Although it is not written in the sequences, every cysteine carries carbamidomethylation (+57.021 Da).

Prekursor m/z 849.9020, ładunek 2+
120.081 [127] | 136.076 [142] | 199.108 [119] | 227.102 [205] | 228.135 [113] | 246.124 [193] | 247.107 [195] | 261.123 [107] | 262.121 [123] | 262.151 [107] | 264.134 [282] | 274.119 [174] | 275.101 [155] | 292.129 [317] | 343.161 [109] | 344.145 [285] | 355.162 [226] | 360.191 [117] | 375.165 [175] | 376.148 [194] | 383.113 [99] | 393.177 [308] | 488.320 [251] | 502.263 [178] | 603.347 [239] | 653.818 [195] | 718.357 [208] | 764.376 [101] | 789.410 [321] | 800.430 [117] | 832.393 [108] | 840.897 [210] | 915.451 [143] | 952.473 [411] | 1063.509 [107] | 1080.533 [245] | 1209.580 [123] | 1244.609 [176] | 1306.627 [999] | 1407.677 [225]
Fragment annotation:
136.08,immonium Y
199.11,TP internal
227.10,PE internal
262.15,y2
264.13,a2
274.12,b2-H2O
275.10,b2-NH3
292.13,b2
344.15,DDL internal
355.16,PEQ internal
375.17,b3-H2O
376.15,b3-NH3
393.18,b3
488.32,y4
603.35,y5
653.82,y11++
789.41,y7
840.90,p-H2O++
952.47,y8
1063.51,y9-NH3
1080.53,y9
1209.58,y10
1306.63,y11
1407.68,y12
First choice: QYTPEQYADDLISR
Confidence in the match: firm
Other contenders: none
Share of listed intensity explained: 73%
Bonds covered: 9 of 13

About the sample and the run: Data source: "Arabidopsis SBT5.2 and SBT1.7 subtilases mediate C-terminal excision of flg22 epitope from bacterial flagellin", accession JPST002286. Sample conditions: organism: Arabidopsis thaliana; strain: Columbia; material: leaf apoplastic fluid; genotype: wild type; extract: Lys-C/trypsin digest. For digestion, trypsin was used. Instrument: Q Exactive; fragmentation: HCD.